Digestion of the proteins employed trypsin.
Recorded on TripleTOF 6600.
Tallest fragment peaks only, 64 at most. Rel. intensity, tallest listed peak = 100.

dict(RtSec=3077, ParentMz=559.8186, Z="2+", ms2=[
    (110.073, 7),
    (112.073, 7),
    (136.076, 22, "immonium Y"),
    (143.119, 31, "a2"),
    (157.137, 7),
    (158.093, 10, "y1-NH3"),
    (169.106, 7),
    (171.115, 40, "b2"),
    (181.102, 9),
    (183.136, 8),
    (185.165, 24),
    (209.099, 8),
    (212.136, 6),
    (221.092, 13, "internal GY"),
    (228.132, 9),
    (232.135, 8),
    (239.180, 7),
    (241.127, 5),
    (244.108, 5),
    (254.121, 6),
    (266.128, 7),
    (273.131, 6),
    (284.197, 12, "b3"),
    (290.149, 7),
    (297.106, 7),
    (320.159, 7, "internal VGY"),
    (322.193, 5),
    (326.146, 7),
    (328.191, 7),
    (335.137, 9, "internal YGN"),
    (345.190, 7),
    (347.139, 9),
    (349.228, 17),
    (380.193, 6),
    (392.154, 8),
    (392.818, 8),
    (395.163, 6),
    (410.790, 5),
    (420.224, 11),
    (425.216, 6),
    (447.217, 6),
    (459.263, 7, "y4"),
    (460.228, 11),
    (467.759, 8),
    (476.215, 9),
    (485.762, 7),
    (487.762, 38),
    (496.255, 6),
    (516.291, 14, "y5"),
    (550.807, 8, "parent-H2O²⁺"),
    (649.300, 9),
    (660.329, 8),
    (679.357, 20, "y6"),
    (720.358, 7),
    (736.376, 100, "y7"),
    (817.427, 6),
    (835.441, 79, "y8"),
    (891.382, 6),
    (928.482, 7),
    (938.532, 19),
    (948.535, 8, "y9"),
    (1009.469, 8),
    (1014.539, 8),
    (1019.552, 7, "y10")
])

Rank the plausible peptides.
VAIVGYGNLGR
Match confidence: 0.99
Other possibilities: -

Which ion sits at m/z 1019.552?
The peak at m/z 1019.552 is assigned to y10, which represents the last 10 residues (AIVGYGNLGR), charge 1+.